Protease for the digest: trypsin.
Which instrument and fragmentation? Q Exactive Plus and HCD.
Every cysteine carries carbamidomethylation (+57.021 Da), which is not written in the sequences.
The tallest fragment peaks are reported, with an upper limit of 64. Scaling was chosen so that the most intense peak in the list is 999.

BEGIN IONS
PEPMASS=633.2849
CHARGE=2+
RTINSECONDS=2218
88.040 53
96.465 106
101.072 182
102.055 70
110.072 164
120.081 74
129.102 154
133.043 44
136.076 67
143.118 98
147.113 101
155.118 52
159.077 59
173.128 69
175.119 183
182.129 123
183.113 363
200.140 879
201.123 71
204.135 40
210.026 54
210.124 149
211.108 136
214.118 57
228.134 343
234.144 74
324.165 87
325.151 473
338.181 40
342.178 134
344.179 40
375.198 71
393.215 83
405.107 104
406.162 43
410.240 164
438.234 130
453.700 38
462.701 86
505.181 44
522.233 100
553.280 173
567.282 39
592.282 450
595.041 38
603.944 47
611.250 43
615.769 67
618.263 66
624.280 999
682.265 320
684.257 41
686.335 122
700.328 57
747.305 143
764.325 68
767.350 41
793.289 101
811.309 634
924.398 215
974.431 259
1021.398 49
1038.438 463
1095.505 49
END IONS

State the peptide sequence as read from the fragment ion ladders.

The precursor at m/z 633.2849 with charge 2+ has a neutral mass of 1264.555 Da.

y ladder as read from the C-terminus, with water plus a proton (19.018) as the base:
y1 175.119: +156.101 = R
y3 375.198: +200.079 = a gap that could be A + E
y4 522.233: +147.035 = M(+15.99)
y5 682.265: +160.032 = C(+57.02)
y6 811.309: +129.044 = E
y7 924.398: +113.089 = L/I
y8 1038.438: +114.040 = N
The whole peptide (MH+) lies 227.12 above the last y ion, matching a gap that could be A + R, or L/I + N, or Q + V

The b ions, taken from the N-terminus, build up from a proton (1.007):
b2 228.134: +227.127 = a gap that could be A + R, or L/I + N, or Q + V
b3 342.178: +114.044 = N

These singly charged ions give only part of the sequence: (227.127 Da)NLECM[Oxidation](200.079 Da)R. Mass does not tell L from I, so L stands for either.

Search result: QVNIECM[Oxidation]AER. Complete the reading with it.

227.127: QV, 227.127 by calculation
200.079: AE, 200.080 by calculation
Total: 1264.554 Da calculated, 1264.555 Da from the precursor.

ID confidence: firm
Explained peaks:
m/z 101.07: a1
m/z 102.06: immonium E
m/z 133.04: immonium C(cam)
m/z 175.12: y1
m/z 200.14: a2
m/z 210.12: b2-H2O
m/z 211.11: b2-NH3
m/z 214.12: VN internal
m/z 228.13: b2
m/z 324.17: b3-H2O
m/z 325.15: b3-NH3
m/z 342.18: b3
m/z 375.20: y3
m/z 406.16: y6(2+)
m/z 438.23: b4-NH3
m/z 453.70: y7-H2O(2+)
m/z 462.70: y7(2+)
m/z 522.23: y4
m/z 567.28: b5-NH3
m/z 624.28: precursor-H2O(2+)
m/z 682.27: y5
m/z 793.29: y6-H2O
m/z 811.31: y6
m/z 924.40: y7
m/z 1021.40: y8-NH3
m/z 1038.44: y8